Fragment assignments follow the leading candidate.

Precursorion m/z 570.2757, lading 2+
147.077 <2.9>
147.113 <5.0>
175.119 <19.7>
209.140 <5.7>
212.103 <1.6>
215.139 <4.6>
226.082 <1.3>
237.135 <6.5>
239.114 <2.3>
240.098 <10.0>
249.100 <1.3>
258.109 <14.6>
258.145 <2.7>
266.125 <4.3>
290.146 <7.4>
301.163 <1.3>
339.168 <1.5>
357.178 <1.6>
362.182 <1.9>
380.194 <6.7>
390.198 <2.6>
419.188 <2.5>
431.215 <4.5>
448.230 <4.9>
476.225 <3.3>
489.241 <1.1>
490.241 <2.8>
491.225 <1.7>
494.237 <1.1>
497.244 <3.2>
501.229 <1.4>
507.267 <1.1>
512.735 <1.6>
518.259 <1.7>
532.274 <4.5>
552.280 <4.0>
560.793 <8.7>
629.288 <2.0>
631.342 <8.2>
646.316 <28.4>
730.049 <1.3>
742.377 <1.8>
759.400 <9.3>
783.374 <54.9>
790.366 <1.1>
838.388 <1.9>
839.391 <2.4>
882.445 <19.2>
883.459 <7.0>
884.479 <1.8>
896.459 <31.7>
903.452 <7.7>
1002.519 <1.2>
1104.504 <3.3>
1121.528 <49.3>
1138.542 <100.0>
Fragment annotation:
175.119  y1 +R
290.146  y2 +D
419.188  y3 +E
532.274  y4 +L
646.316  y5 +N
783.374  y6 +H
882.445  y7 +V
258.109  b2 +EQ
357.178  b3 +V
494.237  b4 +H
629.288  y5-NH3
497.244  y8-NH3^2
240.098  b2-H2O
339.168  b3-H2O
476.225  b4-H2O
Possible identities:
1. EQVHNLEDR | very high, 99%
Precursor error: +0.1 ppm; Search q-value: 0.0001; Source protein: Golgin subfamily A member 4 (Golga4, Q91VW5); Residues: 2141-2149; Neutral mass: 1138.537 Da; Order taken from the database: E1-Q2

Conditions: Source species: Mus musculus. Digestion protease: trypsin. What were the spectra measured on? Q Exactive HF. Fragment peaks have been charge-reduced to 1+ wherever their charge could be determined.